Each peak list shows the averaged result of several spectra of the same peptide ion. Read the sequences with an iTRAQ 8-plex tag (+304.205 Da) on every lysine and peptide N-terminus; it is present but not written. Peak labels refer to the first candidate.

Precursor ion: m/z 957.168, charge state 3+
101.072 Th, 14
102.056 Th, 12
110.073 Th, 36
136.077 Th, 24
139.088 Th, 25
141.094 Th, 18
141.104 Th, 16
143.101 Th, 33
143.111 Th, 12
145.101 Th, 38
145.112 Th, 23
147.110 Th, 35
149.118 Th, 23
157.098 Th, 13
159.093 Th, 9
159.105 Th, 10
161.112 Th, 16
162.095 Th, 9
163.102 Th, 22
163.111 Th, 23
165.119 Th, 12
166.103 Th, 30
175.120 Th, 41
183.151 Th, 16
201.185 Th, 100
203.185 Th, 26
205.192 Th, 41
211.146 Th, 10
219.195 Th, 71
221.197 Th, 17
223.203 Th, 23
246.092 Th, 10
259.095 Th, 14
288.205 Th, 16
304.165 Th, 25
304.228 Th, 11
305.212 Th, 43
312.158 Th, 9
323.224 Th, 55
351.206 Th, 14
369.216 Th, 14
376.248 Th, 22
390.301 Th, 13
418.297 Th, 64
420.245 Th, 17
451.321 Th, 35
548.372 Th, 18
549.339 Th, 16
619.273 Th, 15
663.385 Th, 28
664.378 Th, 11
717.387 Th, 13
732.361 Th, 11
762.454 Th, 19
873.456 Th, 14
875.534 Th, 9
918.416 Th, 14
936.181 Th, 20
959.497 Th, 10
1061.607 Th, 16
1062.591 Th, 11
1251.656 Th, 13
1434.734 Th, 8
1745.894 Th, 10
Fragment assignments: 175.120 (y1+); 304.165 (y2+); 619.273 (y5+); 732.361 (y6+); 918.416 (y8+); 418.297 (b1+); 549.339 (b2+); 663.385 (b3+); 762.454 (b4+); 875.534 (b5+); 1061.607 (b7+); 390.301 (a1+); 102.056 (E immonium); 305.212 (tag ion); 664.378 (b3+ isotope)
Top hit: IMNVLGEPVDM[+15.9949]KGEIGEEER, 0.99
Calculated monoisotopic mass: 2868.4823 Da
Intensity explained: 24%
Bonds covered: 11 of 19
Protein match: ATP synthase subunit beta (atpD, P0ABB4)
Position in protein: 88-107

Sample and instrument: Material from Escherichia coli was analysed. MS2 fragmentation method: HCD.